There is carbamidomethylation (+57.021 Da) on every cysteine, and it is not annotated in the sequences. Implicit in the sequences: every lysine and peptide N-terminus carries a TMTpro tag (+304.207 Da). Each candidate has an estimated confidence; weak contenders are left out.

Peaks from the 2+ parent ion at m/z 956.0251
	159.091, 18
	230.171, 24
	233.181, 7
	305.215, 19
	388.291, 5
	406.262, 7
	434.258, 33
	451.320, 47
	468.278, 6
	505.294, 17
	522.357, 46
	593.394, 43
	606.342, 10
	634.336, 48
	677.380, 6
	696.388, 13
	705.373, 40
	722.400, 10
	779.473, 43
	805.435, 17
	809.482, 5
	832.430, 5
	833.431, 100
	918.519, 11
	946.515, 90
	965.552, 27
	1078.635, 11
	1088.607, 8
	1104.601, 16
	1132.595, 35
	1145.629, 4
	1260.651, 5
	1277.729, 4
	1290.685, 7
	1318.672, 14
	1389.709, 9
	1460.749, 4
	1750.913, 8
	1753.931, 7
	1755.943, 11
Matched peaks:
m/z 159.091: imm(W)
m/z 305.215: whole tag
m/z 406.262: a1
m/z 434.258: b1
m/z 451.320: y1
m/z 505.294: b2
m/z 522.357: y2
m/z 593.394: y3
m/z 606.342: a3
m/z 634.336: b3
m/z 677.380: a4
m/z 705.373: b4
m/z 779.473: y4
m/z 805.435: a5
m/z 833.431: b5
m/z 918.519: a6
m/z 946.515: b6
m/z 965.552: y5
m/z 1078.635: y6
m/z 1104.601: a7
m/z 1132.595: b7
m/z 1277.729: y8
m/z 1290.685: a8
m/z 1318.672: b8
m/z 1389.709: b9
m/z 1460.749: b10
Candidate peptides:
- EAEAQLWWAAK: 90%
Monoisotopic mass: 1910.0547 Da | Error: -10.0 ppm

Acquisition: The sample was prepared from Homo sapiens. Sample details: material: cells. Digestion enzyme: trypsin. Fragmented by HCD.